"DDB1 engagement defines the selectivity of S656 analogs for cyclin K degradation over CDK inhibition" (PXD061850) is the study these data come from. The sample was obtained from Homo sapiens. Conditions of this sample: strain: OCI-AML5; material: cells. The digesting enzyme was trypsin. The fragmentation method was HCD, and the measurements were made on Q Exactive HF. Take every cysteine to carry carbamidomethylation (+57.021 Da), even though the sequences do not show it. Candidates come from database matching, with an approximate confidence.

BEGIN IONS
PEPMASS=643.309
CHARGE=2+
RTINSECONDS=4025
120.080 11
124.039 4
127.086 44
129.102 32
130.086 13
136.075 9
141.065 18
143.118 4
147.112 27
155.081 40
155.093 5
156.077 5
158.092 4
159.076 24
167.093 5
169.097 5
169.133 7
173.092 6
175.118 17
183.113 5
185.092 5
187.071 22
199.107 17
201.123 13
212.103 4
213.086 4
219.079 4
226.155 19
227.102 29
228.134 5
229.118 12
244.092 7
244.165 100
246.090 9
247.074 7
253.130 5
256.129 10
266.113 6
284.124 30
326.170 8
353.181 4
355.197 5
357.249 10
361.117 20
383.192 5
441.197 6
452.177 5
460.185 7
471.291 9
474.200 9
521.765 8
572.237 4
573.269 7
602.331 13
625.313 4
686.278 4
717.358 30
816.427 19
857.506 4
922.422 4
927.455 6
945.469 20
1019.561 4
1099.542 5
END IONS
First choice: GEGPEVDMNLPK
Conf.: very strong
Modifications: none; Share of listed intensity explained: 58%; Cleavages seen: 10 of 11; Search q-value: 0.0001; Protein: Neuroblast differentiation-associated protein AHNAK (AHNAK, Q09666); Position in protein: 1525-1536; Taxon: Homo sapiens
Marked peaks:
  147.112 y1+
  244.165 y2+
  357.249 y3+
  471.291 y4+
  602.331 y5+
  717.358 y6+
  816.427 y7+
  945.469 y8+
  521.765 y9++
  1099.542 y10+
  187.071 b2+
  244.092 b3+
  129.102 y1-H2O+
  130.086 y1-NH3+
  226.155 y2-H2O+
  927.455 y8-H2O+
  452.177 b5-H2O+
  159.076 a2+
  266.113 EGP-H2O internal
  284.124 EGP internal
  326.170 PEV internal
  361.117 DMN internal
  383.192 GPEV internal
  441.197 PEVD internal
  460.185 VDMN internal
  474.200 DMNL internal
  572.237 PEVDM internal
  686.278 PEVDMN internal